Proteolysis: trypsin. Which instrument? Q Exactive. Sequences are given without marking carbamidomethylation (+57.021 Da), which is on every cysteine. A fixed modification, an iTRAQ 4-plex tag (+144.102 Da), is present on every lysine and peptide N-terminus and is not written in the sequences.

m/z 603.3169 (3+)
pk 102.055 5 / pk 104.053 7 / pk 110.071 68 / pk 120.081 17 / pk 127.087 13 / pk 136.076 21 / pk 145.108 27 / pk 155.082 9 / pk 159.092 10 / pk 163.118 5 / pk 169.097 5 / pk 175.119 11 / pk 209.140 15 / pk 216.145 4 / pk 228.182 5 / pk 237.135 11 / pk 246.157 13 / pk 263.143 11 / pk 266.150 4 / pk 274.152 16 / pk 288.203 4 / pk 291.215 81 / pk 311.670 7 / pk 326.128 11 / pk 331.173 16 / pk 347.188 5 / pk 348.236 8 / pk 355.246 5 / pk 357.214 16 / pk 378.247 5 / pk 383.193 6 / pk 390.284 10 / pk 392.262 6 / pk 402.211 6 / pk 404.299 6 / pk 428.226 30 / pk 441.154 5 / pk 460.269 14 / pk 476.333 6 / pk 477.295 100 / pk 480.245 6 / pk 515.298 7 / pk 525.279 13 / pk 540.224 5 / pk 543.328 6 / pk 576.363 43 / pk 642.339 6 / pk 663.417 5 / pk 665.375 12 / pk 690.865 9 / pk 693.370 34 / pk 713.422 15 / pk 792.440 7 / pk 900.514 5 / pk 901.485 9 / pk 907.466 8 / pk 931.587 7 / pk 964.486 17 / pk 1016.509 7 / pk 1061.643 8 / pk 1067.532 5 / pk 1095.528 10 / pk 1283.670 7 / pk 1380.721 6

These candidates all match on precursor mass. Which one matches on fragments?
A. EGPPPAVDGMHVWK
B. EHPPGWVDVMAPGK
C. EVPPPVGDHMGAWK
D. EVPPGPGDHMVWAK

A, that is, EGPPPAVDGMHVWK.

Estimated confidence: near certain, 99%
Peaks accounted for: 477.295 = y2 | 291.215 = y1 | 110.071 = imm(H) | 576.363 = y3 | 693.370 = b6 | 428.226 = b3 | 145.108 = cleaved tag | 964.486 = b9 | 357.214 = y4++ | 331.173 = b2 | 274.152 = b1 | 209.140 = int HV-CO | 713.422 = y4 | 460.269 = y2-NH3 | 246.157 = a1 | 127.087 = int GP-CO | 525.279 = b4 | 665.375 = a6 | 326.128 = int GMH | 237.135 = int HV | 1095.528 = b10 | 159.092 = imm(W) | 155.082 = int GP | 690.865 = y11++ | 901.485 = y6 | 907.466 = b8 | 1283.670 = y10 | 1016.509 = y7 | 792.440 = b7 | 104.053 = imm(M) | 642.339 = y10++ | 480.245 = int PPAVD | 1380.721 = y11 | 383.193 = int PAVD | 169.097 = int PA | 441.154 = int DGMH | 102.055 = imm(E) | 1067.532 = a10 | 266.150 = int PPA